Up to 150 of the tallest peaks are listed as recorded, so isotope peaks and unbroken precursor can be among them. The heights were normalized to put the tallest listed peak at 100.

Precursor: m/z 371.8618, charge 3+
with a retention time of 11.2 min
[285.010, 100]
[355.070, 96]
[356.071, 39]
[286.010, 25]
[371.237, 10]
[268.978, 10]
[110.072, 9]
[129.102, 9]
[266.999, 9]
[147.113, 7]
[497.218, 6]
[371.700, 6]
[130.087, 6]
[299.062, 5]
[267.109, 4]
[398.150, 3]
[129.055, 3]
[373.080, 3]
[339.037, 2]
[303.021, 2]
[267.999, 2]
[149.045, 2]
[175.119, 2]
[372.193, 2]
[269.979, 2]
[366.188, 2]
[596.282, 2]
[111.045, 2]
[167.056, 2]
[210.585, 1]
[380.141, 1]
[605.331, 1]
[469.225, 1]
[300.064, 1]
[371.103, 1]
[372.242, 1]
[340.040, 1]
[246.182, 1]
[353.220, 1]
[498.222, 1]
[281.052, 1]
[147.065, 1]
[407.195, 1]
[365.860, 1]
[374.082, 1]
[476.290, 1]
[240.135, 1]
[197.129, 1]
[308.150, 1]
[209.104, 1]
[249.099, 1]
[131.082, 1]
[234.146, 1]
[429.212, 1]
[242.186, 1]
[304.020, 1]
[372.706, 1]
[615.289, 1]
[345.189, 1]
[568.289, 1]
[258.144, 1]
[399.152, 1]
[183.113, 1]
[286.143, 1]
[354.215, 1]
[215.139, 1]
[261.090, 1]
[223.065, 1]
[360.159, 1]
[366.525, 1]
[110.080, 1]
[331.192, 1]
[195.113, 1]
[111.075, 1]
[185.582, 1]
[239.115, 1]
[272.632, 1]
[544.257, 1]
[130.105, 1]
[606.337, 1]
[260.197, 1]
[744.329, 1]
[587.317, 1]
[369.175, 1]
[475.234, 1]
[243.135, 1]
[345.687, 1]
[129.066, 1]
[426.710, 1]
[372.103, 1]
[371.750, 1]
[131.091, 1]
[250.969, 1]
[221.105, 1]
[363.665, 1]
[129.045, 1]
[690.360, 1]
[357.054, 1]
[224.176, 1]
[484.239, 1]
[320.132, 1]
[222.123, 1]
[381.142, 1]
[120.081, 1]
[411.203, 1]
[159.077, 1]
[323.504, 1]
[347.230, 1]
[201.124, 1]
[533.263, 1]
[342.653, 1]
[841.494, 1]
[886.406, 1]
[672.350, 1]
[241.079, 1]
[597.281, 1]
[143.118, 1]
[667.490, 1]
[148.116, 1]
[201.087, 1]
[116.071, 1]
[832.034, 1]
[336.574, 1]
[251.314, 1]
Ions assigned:
ion	m/z
y1 +K	147.113
y3 +ME	407.195
y4 +H	544.257
y4++	272.632
y5 +A	615.289
y5++	308.150
y6 +E	744.329
y7++ +L	429.212
b8++	484.239
y1-H2O	129.102
y1-NH3	130.087
y2-H2O	258.144
y6-H2O++	363.665
b2-NH3	240.135
b3-NH3	353.220
b6-NH3	690.360
b6-H2O++	345.189
b7-NH3++	411.203
b8-H2O++	475.234
precursor-H2O+++	365.860
precursor-NH3+++	366.188
Imm-H	110.072
Imm-H isotope	111.075
y1-H2O isotope	130.105
y1-NH3 isotope	131.091
y1 isotope	148.116
b6-H2O++ isotope	345.687
precursor-NH3+++ isotope	366.525
Match: QKLEAHMEK
ID confidence: 0.60
Also possible: something else, 0.40
Measured neutral mass: 1112.564 Da

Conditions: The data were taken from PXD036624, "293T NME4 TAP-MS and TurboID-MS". Sample: Homo sapiens. The sample: strain: HEK293T; material: cells; treatment: bait: NME4. Protease used: trypsin. Fragmentation by HCD; spectra measured on Q Exactive HF.